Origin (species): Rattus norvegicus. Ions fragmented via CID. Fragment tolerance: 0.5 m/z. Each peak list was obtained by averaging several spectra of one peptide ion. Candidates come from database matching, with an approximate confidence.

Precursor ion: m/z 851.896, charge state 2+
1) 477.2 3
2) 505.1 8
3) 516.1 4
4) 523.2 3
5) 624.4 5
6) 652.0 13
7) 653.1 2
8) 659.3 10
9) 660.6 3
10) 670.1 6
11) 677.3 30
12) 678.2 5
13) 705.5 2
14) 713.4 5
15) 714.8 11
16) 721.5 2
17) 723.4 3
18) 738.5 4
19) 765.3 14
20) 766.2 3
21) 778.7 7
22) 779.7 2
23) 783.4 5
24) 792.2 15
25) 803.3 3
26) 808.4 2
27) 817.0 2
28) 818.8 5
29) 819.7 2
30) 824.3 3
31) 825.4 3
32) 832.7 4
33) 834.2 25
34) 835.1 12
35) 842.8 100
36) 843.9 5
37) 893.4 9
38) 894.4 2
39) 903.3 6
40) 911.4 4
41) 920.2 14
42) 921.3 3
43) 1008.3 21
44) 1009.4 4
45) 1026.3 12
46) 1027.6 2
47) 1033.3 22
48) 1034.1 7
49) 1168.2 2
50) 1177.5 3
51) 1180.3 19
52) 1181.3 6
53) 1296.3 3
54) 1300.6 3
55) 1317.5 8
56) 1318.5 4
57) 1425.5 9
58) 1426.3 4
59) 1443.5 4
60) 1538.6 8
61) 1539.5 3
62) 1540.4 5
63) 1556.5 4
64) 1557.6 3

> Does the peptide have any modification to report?
Yes. Mods: carbamidomethylation on C9.

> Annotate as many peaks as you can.
y5 = 677.3, y6 +D = 792.2, y7 +Q = 920.2, y8 +L = 1033.3, y9 +F = 1180.3, y10 +H = 1317.5, y10²⁺ = 659.3, b4 = 523.2, b5 +F = 670.1, b7 +LQ = 911.4, b8 +D = 1026.3, b11 +C[Carbamidomethyl]QE = 1443.5, b12 +L = 1556.5, y7-NH3 = 903.3, b4-H2O = 505.1, b5-H2O = 652.0, b6-H2O = 765.3, b7-H2O = 893.4, b8-H2O = 1008.3, b10-H2O = 1296.3, b11-H2O = 1425.5, b12-H2O = 1538.6, parent-H2O²⁺ = 842.8, y5 iso1 = 678.2, y7 iso1 = 921.3, y9 iso1 = 1181.3, y10 iso1 = 1318.5, b11-H2O iso1 = 1426.3, b12 iso1 = 1557.6

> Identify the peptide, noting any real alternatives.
{"EQQHFLQDC[Carbamidomethyl]QELK": 0.99}

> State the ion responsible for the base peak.
The ion parent-H2O²⁺ accounts for m/z 842.8: the whole peptide after loss of water.

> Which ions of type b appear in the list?
b4, b5, b7, b8, b11 and b12.